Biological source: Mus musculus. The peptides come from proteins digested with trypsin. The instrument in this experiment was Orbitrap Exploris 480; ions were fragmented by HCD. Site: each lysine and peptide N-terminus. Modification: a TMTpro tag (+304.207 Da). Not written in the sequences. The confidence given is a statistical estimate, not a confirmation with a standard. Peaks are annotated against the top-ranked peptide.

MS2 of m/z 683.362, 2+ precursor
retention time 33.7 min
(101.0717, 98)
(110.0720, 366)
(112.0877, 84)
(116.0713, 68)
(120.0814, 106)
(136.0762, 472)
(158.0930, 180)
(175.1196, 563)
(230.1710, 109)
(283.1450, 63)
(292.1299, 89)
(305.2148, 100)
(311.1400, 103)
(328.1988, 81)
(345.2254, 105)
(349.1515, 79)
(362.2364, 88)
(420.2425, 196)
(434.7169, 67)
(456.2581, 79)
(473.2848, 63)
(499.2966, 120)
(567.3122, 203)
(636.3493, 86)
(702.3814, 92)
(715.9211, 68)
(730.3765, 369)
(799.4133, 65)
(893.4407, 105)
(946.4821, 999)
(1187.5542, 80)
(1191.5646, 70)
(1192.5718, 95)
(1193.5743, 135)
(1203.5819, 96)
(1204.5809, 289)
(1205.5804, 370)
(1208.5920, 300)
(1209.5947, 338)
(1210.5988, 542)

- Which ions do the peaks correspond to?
  175.1196 → y1
345.2254 → y3
473.2848 → y4
636.3493 → y5
799.4133 → y6
946.4821 → y7
420.2425 → b1
567.3122 → b2
730.3765 → b3
893.4407 → b4
158.0930 → y1-NH3
328.1988 → y3-NH3
456.2581 → y4-NH3
702.3814 → a3
283.1450 → internal FY-CO
292.1299 → internal YQ
311.1400 → internal FY
349.1515 → internal YQG
101.0717 → immonium Q
112.0877 → immonium R-NH3
120.0814 → immonium F
136.0762 → immonium Y
305.2148 → intact tag

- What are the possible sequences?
  DFYYQGLR (near certain)

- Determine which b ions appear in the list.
  b1, b2, b3 and b4.